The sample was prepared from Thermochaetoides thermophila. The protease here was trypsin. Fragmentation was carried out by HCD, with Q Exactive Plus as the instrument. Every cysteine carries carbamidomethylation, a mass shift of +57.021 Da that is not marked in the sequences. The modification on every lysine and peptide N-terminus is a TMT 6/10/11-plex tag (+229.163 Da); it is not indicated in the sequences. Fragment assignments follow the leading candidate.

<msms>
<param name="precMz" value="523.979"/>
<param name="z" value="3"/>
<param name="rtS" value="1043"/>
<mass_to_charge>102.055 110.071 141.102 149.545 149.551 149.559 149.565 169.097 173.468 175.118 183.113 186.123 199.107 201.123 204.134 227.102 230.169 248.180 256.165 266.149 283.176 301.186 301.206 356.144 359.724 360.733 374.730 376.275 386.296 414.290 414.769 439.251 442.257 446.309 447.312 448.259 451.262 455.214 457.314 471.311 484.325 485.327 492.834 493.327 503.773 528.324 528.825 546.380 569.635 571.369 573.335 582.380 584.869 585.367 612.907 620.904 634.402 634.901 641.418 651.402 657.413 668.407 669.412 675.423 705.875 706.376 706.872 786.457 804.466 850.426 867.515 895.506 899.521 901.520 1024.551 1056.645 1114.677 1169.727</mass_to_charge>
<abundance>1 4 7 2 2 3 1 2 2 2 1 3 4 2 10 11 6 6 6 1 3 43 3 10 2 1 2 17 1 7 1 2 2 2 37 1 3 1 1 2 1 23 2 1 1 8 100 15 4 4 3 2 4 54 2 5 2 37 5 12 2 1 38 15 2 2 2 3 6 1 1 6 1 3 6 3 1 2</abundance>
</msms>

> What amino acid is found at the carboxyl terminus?
K, lysine.

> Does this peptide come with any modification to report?
Nope.

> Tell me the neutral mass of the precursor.
The expression (m/z − 1.00728) × 3 evaluates to 1568.915 Da.

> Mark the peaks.
376.275	y1
447.312	y2
546.380	y3
675.423	y4
804.466	y5
901.520	y6
451.262	y6 2+
301.206	b1
414.290	b2
485.327	b3
582.380	b4
669.412	b5
895.506	b7
1024.551	b8
657.413	y4-H2O
786.457	y5-H2O
442.257	y6-H2O 2+
651.402	b5-H2O
386.296	a2
641.418	a5
867.515	a7
356.144	PEE internal
455.214	PEEV internal
102.055	imm. E
230.169	cleaved tag

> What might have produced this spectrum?
AIAPSPEEVAK
Reliability: near certain

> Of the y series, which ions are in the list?
y1, y2, y3, y4, y5 and y6.

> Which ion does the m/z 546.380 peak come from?
The peak at m/z 546.380 is assigned to y3, which represents the last 3 residues (VAK), charge 1+.

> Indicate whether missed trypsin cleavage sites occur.
Missed cleavages: none.

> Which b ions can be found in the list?
b1, b2, b3, b4, b5, b7 and b8.